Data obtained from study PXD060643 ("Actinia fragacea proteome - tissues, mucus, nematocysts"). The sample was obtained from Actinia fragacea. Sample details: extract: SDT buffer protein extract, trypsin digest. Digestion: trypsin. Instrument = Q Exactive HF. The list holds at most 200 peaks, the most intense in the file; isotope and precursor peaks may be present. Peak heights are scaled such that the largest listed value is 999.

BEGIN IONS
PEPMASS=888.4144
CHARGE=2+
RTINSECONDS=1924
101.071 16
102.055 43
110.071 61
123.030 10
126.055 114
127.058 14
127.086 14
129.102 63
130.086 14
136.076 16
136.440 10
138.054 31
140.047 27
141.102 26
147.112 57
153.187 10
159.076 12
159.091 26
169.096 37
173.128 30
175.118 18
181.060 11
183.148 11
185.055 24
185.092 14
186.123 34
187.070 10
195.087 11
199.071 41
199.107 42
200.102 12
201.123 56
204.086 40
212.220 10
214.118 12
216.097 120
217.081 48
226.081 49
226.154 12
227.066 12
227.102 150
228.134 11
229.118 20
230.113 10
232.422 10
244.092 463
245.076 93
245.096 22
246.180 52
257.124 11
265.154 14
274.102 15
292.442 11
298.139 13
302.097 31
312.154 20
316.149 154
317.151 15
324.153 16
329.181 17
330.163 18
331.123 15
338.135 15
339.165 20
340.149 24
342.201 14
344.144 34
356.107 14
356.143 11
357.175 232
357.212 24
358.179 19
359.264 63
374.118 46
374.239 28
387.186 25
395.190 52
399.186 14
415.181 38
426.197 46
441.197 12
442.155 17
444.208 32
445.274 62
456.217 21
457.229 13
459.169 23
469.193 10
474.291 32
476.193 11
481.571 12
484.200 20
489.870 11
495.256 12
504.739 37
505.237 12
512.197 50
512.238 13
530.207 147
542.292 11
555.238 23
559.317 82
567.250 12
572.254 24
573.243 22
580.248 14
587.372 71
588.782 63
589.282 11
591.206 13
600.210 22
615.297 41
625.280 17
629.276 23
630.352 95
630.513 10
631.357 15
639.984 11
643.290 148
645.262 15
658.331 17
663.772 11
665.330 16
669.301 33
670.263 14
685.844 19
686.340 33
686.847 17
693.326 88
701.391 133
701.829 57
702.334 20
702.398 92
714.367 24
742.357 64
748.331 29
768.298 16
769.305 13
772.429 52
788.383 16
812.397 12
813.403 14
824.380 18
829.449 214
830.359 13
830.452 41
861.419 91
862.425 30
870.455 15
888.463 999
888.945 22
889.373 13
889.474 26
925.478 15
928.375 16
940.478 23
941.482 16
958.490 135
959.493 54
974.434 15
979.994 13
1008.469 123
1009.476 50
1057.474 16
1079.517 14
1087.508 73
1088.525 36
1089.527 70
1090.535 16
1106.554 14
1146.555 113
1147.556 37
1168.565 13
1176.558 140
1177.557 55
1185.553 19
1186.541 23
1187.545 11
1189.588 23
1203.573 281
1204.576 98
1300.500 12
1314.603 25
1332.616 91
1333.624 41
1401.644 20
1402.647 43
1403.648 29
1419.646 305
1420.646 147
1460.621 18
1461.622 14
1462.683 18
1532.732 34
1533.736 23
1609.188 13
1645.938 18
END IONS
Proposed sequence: NEISEGGMEGAAANAQVK
Match confidence: secure
Molecular formula: C71H118N22O29S; Calculated mass: 1774.8156 Da; Explained intensity: 46%; Bonds covered: 16 of 17; Protein match: Dynactin subunit 1 (LOC116291280, A0A6P8HNU3); Location: 327-344; Order taken from the database: N1-E2
Annotated peaks:
101.07 imm(Q)
102.06 imm(E)
129.10 y(1)-H2O
130.09 y(1)-NH3
147.11 y(1)
159.08 int EG-CO
173.13 int IS-CO
187.07 int EG
199.07 int SE-H2O
200.10 int AQ
201.12 int IS
214.12 int AAA
216.10 a(2)
217.08 int SE
226.08 b(2)-H2O
227.07 b(2)-NH3
228.13 int QV
244.09 b(2)
245.10 b(2) isotope
246.18 y(2)
257.12 int AAN
274.10 int SEG
312.15 int EIS-H2O
329.18 a(3)
330.16 int EIS
331.12 int SEGG
339.17 b(3)-H2O
340.15 b(3)-NH3
357.18 b(3)
357.21 y(3)-NH3
358.18 b(3) isotope
374.24 y(3)
387.19 int ISEG
426.20 b(4)-H2O
444.21 b(4)
445.27 y(4)
542.29 y(5)-NH3
555.24 b(5)-H2O
559.32 y(5)
573.24 b(5)
630.35 y(6)
631.36 y(6) isotope
670.26 b(7)-NH3
701.39 y(7)
702.40 y(7) isotope
772.43 y(8)
829.45 y(9)
830.45 y(9) isotope
940.48 y(10)-H2O
941.48 y(10)-H2O isotope
958.49 y(10)
959.49 y(10) isotope
1089.53 y(11)
1090.54 y(11) isotope
1146.56 y(12)
1147.56 y(12) isotope
1185.55 y(13)-H2O
1186.54 y(13)-NH3
1187.55 y(13)-NH3 isotope
1203.57 y(13)
1204.58 y(13) isotope
1314.60 y(14)-H2O
1332.62 y(14)
1333.62 y(14) isotope
1401.64 y(15)-H2O
1419.65 y(15)
1420.65 y(15) isotope
1532.73 y(16)
1533.74 y(16) isotope